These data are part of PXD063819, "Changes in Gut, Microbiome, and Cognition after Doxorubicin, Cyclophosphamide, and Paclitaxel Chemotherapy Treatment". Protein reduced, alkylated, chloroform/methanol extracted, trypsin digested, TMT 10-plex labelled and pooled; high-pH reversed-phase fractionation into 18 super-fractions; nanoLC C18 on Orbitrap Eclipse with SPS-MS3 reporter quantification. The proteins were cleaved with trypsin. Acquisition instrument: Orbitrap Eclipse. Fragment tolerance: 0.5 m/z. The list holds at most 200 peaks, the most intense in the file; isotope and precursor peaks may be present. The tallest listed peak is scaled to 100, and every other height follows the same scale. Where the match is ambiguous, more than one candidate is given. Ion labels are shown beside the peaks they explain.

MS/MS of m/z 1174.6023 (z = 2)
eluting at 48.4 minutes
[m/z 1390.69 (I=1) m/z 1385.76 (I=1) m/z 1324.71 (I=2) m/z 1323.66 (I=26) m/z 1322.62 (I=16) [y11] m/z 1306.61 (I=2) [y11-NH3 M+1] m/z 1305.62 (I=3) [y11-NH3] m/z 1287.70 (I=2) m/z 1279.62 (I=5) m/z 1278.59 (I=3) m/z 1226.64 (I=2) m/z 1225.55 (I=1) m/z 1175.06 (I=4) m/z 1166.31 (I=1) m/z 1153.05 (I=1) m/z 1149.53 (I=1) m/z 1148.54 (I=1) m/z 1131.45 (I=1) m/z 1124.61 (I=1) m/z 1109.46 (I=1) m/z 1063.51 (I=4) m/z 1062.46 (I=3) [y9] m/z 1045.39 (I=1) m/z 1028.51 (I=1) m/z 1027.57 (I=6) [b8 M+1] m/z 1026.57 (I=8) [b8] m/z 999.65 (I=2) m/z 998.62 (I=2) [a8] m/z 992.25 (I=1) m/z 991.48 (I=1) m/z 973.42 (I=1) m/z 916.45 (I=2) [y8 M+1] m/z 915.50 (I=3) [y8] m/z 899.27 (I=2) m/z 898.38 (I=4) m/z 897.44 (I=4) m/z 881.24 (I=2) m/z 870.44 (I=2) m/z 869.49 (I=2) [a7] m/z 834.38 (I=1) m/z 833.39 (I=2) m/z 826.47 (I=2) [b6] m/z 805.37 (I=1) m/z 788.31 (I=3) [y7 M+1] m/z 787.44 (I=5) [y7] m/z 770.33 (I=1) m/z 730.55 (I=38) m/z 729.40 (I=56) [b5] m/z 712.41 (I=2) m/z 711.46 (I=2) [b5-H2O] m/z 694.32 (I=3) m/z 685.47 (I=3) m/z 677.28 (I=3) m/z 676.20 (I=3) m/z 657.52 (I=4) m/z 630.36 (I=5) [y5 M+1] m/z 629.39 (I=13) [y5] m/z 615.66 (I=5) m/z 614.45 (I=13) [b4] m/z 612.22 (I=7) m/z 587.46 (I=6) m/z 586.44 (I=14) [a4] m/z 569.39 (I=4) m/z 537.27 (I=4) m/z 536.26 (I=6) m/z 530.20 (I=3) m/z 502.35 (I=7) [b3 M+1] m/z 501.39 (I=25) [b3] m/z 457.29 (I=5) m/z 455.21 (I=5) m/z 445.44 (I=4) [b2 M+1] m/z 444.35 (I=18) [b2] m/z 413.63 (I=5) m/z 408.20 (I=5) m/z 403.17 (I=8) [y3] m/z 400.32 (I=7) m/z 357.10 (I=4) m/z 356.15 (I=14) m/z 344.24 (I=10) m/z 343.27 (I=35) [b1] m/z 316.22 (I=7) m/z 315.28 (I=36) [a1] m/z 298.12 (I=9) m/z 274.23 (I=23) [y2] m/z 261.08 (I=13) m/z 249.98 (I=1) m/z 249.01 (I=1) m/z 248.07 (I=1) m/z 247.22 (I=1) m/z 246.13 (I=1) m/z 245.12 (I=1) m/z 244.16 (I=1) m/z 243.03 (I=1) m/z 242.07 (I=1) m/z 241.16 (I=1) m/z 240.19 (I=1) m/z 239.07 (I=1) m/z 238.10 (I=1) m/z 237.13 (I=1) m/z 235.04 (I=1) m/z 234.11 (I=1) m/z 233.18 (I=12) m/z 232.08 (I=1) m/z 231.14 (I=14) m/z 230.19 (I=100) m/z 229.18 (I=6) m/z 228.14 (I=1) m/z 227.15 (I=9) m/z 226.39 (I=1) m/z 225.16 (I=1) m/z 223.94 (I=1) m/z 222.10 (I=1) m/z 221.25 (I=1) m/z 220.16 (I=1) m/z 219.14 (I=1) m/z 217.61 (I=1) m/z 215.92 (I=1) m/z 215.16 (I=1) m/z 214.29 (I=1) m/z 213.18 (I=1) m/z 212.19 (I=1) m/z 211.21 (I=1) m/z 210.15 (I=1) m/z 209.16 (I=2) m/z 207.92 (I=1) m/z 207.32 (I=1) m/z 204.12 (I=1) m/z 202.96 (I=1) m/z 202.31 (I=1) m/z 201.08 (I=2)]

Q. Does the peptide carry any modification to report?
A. Yes, list a TMT 6/10/11-plex tag on the N-terminus.

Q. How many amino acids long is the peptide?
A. Number of residues: 19.

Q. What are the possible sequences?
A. [+229.1629]-ITGLDPAEPYFQGTPEEVR, very high, 99%

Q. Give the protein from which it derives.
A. Pancreatic triacylglycerol lipase (Pnlip, Q6P8U6), residues 189 to 207.

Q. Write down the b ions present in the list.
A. b1, b2, b3, b4, b5, b6 and b8.

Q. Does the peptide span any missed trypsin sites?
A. None.

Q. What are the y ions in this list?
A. y2, y3, y5, y7, y8, y9 and y11.